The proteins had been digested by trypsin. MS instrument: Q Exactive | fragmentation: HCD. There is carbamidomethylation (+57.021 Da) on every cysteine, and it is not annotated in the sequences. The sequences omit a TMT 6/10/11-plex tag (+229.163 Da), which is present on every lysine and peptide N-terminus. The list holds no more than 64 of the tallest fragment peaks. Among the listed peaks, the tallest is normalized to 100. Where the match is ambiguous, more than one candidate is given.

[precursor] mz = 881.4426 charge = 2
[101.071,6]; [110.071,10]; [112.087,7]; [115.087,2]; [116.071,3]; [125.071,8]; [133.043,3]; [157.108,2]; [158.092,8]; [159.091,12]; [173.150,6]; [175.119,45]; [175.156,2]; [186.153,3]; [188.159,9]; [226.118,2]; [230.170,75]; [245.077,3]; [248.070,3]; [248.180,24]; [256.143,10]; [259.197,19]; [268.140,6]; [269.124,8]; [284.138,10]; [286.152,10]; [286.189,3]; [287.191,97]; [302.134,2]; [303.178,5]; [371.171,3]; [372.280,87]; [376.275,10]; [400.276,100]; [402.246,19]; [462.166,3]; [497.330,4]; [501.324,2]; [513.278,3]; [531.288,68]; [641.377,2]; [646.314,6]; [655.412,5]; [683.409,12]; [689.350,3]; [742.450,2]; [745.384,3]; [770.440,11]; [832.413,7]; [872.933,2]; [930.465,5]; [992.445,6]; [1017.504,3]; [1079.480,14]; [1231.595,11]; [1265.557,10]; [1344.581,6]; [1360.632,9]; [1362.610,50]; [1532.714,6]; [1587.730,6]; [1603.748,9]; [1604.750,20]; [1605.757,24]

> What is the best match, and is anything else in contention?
{"GLPWSCSVDEVQR": "99%"}

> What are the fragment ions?
101.071 → Imm-Q
112.087 → Imm-R-NH3
133.043 → Imm-C(cam)
157.108 → y(1)-H2O
158.092 → y(1)-NH3
159.091 → Imm-W
175.119 → y(1)
230.170 → intact tag
245.077 → internal-DE
248.070 → internal-SC
256.143 → internal-PW-CO
259.197 → a(1)
284.138 → internal-PW
286.152 → y(2)-NH3
287.191 → b(1)
302.134 → internal-SVD
303.178 → y(2)
371.171 → internal-PWS
372.280 → a(2)
400.276 → b(2)
402.246 → y(3)
462.166 → internal-CSVD
497.330 → b(3)
513.278 → y(4)-H2O
531.288 → y(4)
646.314 → y(5)
655.412 → a(4)
683.409 → b(4)
742.450 → a(5)
745.384 → y(6)
770.440 → b(5)
832.413 → y(7)
872.933 → precursor-NH3(2+)
930.465 → b(6)
992.445 → y(8)
1017.504 → b(7)
1079.480 → y(9)
1231.595 → b(9)
1265.557 → y(10)
1360.632 → b(10)
1362.610 → y(11)

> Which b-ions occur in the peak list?
b1, b2, b3, b4, b5, b6, b7, b9 and b10.

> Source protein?
Heterogeneous nuclear ribonucleoprotein H1 (hnrnph1, I3KMN9), residues 12 to 24.

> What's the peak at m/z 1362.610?
You are looking at y(11) at m/z 1362.610, which corresponds to the last 11 residues (PWSCSVDEVQR), charge 1+.

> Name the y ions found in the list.
y1, y2, y3, y4, y5, y6, y7, y8, y9, y10 and y11.